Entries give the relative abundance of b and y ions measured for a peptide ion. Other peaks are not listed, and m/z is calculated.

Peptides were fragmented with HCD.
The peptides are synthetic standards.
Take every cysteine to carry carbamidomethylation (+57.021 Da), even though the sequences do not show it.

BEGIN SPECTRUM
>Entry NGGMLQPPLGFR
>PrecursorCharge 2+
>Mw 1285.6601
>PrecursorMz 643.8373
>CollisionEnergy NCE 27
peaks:
- 172.072	70 = b2
- 175.119	30 = y1
- 229.093	220 = b3
- 343.703	30 = y6^2+
- 360.134	170 = b4
- 379.209	30 = y3
- 473.218	70 = b5
- 589.346	40 = y5
- 601.276	60 = b6
- 686.398	1000 = y6
- 814.457	260 = y7
- 927.541	210 = y8
- 1058.582	50 = y9
- 1115.603	20 = y10
END SPECTRUM

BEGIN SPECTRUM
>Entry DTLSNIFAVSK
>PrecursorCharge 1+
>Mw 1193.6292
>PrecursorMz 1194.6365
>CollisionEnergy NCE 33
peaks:
- 147.113	70 = y1
- 217.082	100 = b2
- 234.145	350 = y2
- 330.166	240 = b3
- 333.213	220 = y3
- 404.250	620 = y4
- 417.198	170 = b4
- 531.241	450 = b5
- 551.319	890 = y5
- 644.325	1000 = b6
- 664.403	220 = y6
- 778.446	140 = y7
- 791.393	260 = b7
- 862.430	330 = b8
- 865.478	170 = y8
- 961.499	130 = b9
- 978.562	50 = y9
- 1079.609	80 = y10
END SPECTRUM

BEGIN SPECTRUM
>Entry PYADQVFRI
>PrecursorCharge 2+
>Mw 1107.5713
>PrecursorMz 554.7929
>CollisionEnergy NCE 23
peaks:
- 261.123	410 = b2
- 288.203	60 = y2
- 332.160	160 = b3
- 435.271	130 = y3
- 447.187	180 = b4
- 489.246	240 = b8^2+
- 506.267	70 = y8^2+
- 534.340	110 = y4
- 575.246	50 = b5
- 662.398	230 = y5
- 674.314	70 = b6
- 777.425	290 = y6
- 821.383	30 = b7
- 848.462	1000 = y7
- 1011.526	380 = y8
END SPECTRUM

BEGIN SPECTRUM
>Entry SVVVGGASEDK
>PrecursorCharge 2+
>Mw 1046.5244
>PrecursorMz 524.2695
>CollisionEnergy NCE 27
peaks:
- 187.108	530 = b2
- 262.140	30 = y2
- 286.176	500 = b3
- 381.685	20 = y8^2+
- 385.245	70 = b4
- 391.182	10 = y3
- 431.219	90 = y9^2+
- 442.266	10 = b5
- 478.214	40 = y4
- 549.251	20 = y5
- 606.273	150 = y6
- 663.294	1000 = y7
- 762.363	730 = y8
- 861.431	620 = y9
END SPECTRUM

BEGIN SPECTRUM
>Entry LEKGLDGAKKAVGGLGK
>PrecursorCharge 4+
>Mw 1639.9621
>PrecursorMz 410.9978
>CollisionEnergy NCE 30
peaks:
- 147.113	200 = y1
- 204.134	495 = y2
- 243.134	284 = b2
- 317.218	147 = y3
- 328.684	53 = b6^2+
- 329.210	389 = y11^3+
- 365.235	147 = y8^2+
- 367.552	42 = y12^3+
- 374.240	179 = y4
- 404.243	32 = b12^3+
- 424.254	158 = y14^3+
- 428.250	105 = b4
- 429.282	179 = y9^2+
- 431.261	895 = y5
- 464.801	42 = y10^2+
- 466.952	684 = y15^3+
- 493.311	484 = y11^2+
- 509.967	200 = y16^3+
- 520.809	42 = b10^2+
- 530.330	274 = y6
- 541.334	74 = b5
- 550.825	442 = y12^2+
- 556.327	42 = b11^2+
- 601.367	526 = y7
- 605.861	53 = b12^2+
- 607.367	74 = y13^2+
- 635.878	1000 = y14^2+
- 656.361	116 = b6
- 662.883	95 = b14^2+
- 699.925	63 = y15^2+
- 729.462	211 = y8
- 857.557	42 = y9
END SPECTRUM

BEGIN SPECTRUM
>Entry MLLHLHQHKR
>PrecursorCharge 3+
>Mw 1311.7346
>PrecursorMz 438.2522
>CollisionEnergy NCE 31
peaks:
- 175.119	240 = y1
- 220.640	30 = y3^2+
- 245.132	240 = b2
- 284.669	20 = y4^2+
- 303.214	110 = y2
- 353.199	140 = y5^2+
- 409.741	230 = y6^2+
- 440.273	200 = y3
- 478.270	930 = y7^2+
- 495.275	40 = b4
- 534.812	1000 = y8^2+
- 568.331	280 = y4
- 591.354	660 = y9^2+
- 608.359	30 = b5
- 705.390	650 = y5
- 745.418	20 = b6
- 818.474	490 = y6
- 955.533	60 = y7
END SPECTRUM

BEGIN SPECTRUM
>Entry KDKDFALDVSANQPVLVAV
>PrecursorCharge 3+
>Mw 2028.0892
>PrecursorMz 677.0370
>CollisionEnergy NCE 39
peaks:
- 118.086	740 = y1
- 189.123	1000 = y2
- 244.129	80 = b2
- 288.192	60 = y3
- 353.182	20 = b6^2+
- 372.224	70 = b3
- 409.724	40 = b7^2+
- 467.237	140 = b8^2+
- 487.251	80 = b4
- 516.772	110 = b9^2+
- 560.288	190 = b10^2+
- 595.806	160 = b11^2+
- 634.320	100 = b5
- 652.828	300 = b12^2+
- 705.357	200 = b6
- 716.857	480 = b13^2+
- 765.383	80 = b14^2+
- 814.918	50 = b15^2+
- 818.441	210 = b7
- 871.460	20 = b16^2+
- 933.468	190 = b8
- 1032.536	170 = b9
- 1119.568	60 = b10
- 1190.605	60 = b11
- 1304.648	50 = b12
END SPECTRUM